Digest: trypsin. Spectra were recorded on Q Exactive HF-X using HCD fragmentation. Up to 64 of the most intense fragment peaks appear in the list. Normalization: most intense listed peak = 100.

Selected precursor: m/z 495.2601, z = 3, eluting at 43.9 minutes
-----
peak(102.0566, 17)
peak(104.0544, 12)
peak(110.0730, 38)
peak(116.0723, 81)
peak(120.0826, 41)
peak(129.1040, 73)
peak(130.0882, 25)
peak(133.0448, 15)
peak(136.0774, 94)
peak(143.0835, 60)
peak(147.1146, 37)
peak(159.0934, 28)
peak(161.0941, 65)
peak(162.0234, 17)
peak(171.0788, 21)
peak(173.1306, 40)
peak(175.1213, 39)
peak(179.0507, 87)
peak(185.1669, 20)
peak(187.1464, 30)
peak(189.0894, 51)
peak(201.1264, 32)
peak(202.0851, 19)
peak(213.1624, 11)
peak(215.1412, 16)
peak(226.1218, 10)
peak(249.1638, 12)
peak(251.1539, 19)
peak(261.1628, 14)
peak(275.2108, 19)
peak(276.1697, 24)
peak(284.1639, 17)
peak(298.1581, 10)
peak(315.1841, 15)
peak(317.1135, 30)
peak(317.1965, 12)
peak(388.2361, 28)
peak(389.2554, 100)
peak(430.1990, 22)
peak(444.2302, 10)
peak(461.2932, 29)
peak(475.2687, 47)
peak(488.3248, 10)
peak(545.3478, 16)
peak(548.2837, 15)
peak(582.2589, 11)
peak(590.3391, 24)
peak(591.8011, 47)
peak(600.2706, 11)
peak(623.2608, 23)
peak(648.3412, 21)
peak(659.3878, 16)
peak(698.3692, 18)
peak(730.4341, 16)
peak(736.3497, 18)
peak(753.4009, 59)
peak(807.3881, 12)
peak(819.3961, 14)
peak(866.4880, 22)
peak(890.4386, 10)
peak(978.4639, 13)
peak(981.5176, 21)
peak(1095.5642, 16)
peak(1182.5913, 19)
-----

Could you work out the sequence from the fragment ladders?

The precursor at m/z 495.2601, charge 3+, has a neutral mass of 1482.758 Da.

y series, reading in from the C-terminus, initial value water plus a proton (19.018):
y1 147.1146: +128.0968 = K
y2 275.2108: +128.0962 = K
y3 461.2932: +186.0824 = W
y4 590.3391: +129.0459 = E
y5 753.4009: +163.0618 = Y
y6 866.4880: +113.0871 = L/I
y7 981.5176: +115.0296 = D
y8 1095.5642: +114.0466 = N
y9 1182.5913: +87.0271 = S
From the end of the y ladder to the whole peptide (MH+): 301.17 = an unassigned stretch

These steps get as far as [301.17]SNDLYEWKK, leaving the gaps open. L is written for L/I.

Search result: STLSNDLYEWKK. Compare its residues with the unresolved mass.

STL accounts for the 301.17 gap (calc. 301.164).
The peptide's calculated mass is 1482.735 Da.

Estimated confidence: very strong
What each peak is:
imm(Y) 136.0774
y1-H2O 129.1040
a2 161.0941
y5 753.4009
b2 189.0894
y9 2+ 591.8011
y1 147.1146
int SND 317.1135
y3 461.2932
imm(W) 159.0934
y1-NH3 130.0882
y4 590.3391
int LSND 430.1990
y6 866.4880
y7 981.5176
b2-H2O 171.0788
y10 2+ 648.3412
y2 275.2108
y9 1182.5913
b3-H2O 284.1639
imm(E) 102.0566
y8 1095.5642
y8 2+ 548.2837
b6-H2O 600.2706
int EWK 444.2302